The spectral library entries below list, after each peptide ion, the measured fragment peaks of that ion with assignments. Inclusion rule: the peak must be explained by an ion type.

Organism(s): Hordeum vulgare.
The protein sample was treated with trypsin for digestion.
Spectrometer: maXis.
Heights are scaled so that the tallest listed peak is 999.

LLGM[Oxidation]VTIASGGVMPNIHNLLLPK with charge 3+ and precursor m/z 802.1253
431.234 ... 999 b4, 530.304 ... 539 b5, 284.198 ... 398 b3, 631.351 ... 356 b6, 417.218 ... 346 LGM[Oxidation]V internal, 318.150 ... 343 LGM[Oxidation] internal, 357.251 ... 313 y3, 1158.706 ... 291 y10,
304.134 ... 239 GM[Oxidation]V internal, 613.339 ... 225 b6-H2O, 834.522 ... 205 y7, 726.426 ... 170 b7-H2O, 744.438 ... 168 b7, 466.302 ... 168 b5-CH4SO, 470.336 ... 152 y4, 567.351 ... 145 b6-CH4SO,
339.239 ... 142 y3-H2O, 385.244 ... 139 VTIA internal, 405.182 ... 118 GM[Oxidation]VT internal, 367.238 ... 112 b4-CH4SO, 716.436 ... 104 a7, 815.469 ... 103 b8, 697.467 ... 101 y6, 579.857 ... 99 y10++
Confidence: near certain